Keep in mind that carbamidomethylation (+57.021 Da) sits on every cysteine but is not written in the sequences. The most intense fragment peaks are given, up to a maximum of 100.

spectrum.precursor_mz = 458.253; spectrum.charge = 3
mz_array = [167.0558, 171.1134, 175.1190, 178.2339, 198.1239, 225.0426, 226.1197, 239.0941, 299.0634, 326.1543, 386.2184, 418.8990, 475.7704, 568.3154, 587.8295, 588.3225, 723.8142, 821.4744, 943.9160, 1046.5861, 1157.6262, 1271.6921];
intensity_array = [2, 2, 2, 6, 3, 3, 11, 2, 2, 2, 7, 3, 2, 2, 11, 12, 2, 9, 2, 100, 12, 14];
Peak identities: 175.1190 -> y1 +R, 568.3154 -> y5, 821.4744 -> y7 +PR, 1046.5861 -> y9 +PQ, 587.8295 -> y10++ +Q, 1271.6921 -> y11 +P, 1157.6262 -> y10-NH3, 171.1134 -> a2, 198.1239 -> internal-PQ-CO, 226.1197 -> internal-PQ
Candidate peptides:
1. TPQPQPRPPQAR - 99%
Molecular formula: C59H97N21O17 | Calculated mass: 1371.7371 Da | Share of listed intensity explained: 79% | Cleavages seen: 6 of 11

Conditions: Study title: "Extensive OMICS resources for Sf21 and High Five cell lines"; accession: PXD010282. Organisms in this study: Spodoptera frugiperda and Trichoplusia ni. Conditions of this sample: strain: High Five; material: cells; extract: tryptic peptides, high pH reversed-phase prefractionated; method: MaxQuant Andromeda peak list, HCD FTMS. Peptides were produced with trypsin as the protease. Processing: isotope clusters collapsed and converted to charge 1; other peaks left as measured.